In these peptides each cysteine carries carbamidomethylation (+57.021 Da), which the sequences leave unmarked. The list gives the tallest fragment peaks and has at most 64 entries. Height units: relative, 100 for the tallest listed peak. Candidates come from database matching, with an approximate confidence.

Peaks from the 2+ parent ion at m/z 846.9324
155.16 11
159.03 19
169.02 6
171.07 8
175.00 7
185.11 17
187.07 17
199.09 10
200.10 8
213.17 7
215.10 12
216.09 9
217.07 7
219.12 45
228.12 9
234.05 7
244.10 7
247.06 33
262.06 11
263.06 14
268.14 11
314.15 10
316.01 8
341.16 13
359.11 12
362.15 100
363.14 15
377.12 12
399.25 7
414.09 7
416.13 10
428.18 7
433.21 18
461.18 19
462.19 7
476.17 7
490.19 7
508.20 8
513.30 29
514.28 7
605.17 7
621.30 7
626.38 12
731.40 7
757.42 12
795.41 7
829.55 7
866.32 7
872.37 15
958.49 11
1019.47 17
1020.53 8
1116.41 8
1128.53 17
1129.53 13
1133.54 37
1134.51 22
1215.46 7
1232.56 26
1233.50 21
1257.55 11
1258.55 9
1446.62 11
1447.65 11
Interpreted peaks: 155.16 (y1+) | 268.14 (y2+) | 399.25 (y3+) | 513.30 (y4+) | 626.38 (y5+) | 757.42 (y6+) | 872.37 (y7+) | 1019.47 (y8+) | 1133.54 (y9+) | 1232.56 (y10+) | 1446.62 (y12+) | 247.06 (b2+) | 362.15 (b3+) | 461.18 (b4+) | 1116.41 (y9-NH3+) | 219.12 (a2+) | 433.21 (a4+) | 363.14 (b3+ isotope) | 462.19 (b4+ isotope) | 514.28 (y4+ isotope) | 1020.53 (y8+ isotope) | 1134.51 (y9+ isotope) | 1233.50 (y10+ isotope) | 1447.65 (y12+ isotope)
Peptide matches:
1. VFDVVNFDMINMLK[+8.0142] (99%)
Chemical formula: C71[13C]6H121N15[15N]2O21S2; Theoretical neutral mass: 1691.8506 Da; Precursor error: -0.2 ppm; Matched intensity: 57%; Backbone bonds with an ion: 12 of 13; Source protein: Peptidylprolyl isomerase domain and WD repeat-containing protein 1 (PPWD1, Q96BP3); Protein positions: 159-172; Observed mass: 1691.850 Da

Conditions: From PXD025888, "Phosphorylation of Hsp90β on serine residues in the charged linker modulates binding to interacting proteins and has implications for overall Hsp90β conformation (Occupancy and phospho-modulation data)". Sample source (organism): Homo sapiens. Note that the instrument was Orbitrap Fusion. Low-resolution MS/MS; allow 0.5 m/z on fragment masses.